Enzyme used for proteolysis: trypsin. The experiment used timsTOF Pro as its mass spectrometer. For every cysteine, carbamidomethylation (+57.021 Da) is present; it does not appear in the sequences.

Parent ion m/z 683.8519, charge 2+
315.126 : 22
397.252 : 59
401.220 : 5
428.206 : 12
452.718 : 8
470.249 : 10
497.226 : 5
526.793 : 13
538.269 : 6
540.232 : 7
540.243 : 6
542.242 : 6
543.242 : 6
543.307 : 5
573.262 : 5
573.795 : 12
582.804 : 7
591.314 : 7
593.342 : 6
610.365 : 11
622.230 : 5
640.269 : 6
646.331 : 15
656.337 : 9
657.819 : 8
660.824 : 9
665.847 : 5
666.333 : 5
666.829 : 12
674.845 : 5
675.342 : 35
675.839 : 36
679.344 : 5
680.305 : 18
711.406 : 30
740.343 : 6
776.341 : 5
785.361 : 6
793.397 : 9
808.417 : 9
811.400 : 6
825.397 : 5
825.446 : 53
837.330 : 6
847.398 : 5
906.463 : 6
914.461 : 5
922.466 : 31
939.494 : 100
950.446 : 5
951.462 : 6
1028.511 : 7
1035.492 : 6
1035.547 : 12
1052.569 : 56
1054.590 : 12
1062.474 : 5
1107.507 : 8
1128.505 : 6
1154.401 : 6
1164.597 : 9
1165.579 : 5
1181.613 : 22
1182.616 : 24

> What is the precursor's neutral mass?
The m/z less the proton mass (1.00728), all multiplied by 2, is 1365.689 Da.

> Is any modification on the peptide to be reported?
None to report.

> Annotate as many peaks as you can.
397.252 y3 | 610.365 y5 | 711.406 y6 | 825.446 y7 | 939.494 y8 | 470.249 y8 2+ | 1052.569 y9 | 526.793 y9 2+ | 1181.613 y10 | 591.314 y10 2+ | 315.126 b3 | 428.206 b4 | 542.242 b5 | 1107.507 b10 | 593.342 y5-NH3 | 808.417 y7-NH3 | 922.466 y8-NH3 | 1035.547 y9-NH3 | 1164.597 y10-NH3 | 582.804 y10-NH3 2+ | 646.331 y11-H2O 2+ | 674.845 precursor-H2O 2+ | 675.342 precursor-NH3 2+ | 675.839 precursor-NH3 2+ iso1 | 1182.616 y10 iso1

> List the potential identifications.
GQELNNTNVHLK
Chance of being right: 99%
Other candidates: n/a

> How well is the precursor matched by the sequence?
Using the theoretical m/z of 683.8573, one obtains an error of -7.9 ppm.

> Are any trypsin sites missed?
No site was missed.